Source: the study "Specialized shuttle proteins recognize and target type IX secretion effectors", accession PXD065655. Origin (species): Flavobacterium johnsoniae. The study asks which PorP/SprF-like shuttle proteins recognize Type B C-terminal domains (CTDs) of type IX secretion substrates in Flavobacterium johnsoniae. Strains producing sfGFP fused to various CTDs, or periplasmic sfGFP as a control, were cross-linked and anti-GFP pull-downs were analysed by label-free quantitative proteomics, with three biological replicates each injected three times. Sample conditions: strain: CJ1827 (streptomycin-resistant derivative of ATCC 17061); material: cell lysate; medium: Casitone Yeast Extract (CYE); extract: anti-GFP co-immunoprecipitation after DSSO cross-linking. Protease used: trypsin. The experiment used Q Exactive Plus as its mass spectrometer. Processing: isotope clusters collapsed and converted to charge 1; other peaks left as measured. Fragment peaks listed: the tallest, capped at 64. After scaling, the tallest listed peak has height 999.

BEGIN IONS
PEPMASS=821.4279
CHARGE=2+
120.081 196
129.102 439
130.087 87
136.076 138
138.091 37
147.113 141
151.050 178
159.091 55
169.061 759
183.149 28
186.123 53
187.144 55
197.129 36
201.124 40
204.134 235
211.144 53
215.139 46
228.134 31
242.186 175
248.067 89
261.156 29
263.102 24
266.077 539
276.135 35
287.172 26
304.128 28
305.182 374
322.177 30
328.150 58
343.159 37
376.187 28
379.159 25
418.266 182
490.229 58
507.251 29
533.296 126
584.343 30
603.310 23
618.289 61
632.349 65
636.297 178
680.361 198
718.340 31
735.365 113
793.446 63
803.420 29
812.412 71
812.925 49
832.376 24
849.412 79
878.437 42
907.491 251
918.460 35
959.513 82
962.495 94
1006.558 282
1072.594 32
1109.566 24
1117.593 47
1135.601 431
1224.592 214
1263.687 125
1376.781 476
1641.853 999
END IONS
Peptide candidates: {"ENIKEVNIFDITGK with a sodium ion in place of a proton (+21.982 Da); the site is not settled": 0.85}
Neutral mass: 1640.841 Da
Identified fragments: {"147.113": "y1", "204.134": "y2", "305.182": "y3", "418.266": "y4", "533.296": "y5", "680.361": "y6", "793.446": "y7", "907.491": "y8", "1006.558": "y9", "1135.601": "y10", "1263.687": "y11", "632.349": "y11++", "1376.781": "y12", "266.077": "b2", "379.159": "b3", "507.251": "b4", "636.297": "b5", "735.365": "b6", "849.412": "b7", "962.495": "b8", "1109.566": "b9", "1224.592": "b10", "129.102": "y1-H2O", "130.087": "y1-NH3", "186.123": "y2-H2O", "287.172": "y3-H2O", "1117.593": "y10-H2O", "248.067": "b2-H2O", "490.229": "b4-NH3", "618.289": "b5-H2O", "718.340": "b6-NH3", "832.376": "b7-NH3", "1641.853": "precursor", "187.144": "internal IT-CO", "197.129": "internal IT-H2O", "215.139": "internal IT", "228.134": "internal NI", "242.186": "internal IK", "263.102": "internal FD", "343.159": "internal EVN", "376.187": "internal IFD", "120.081": "imm F"}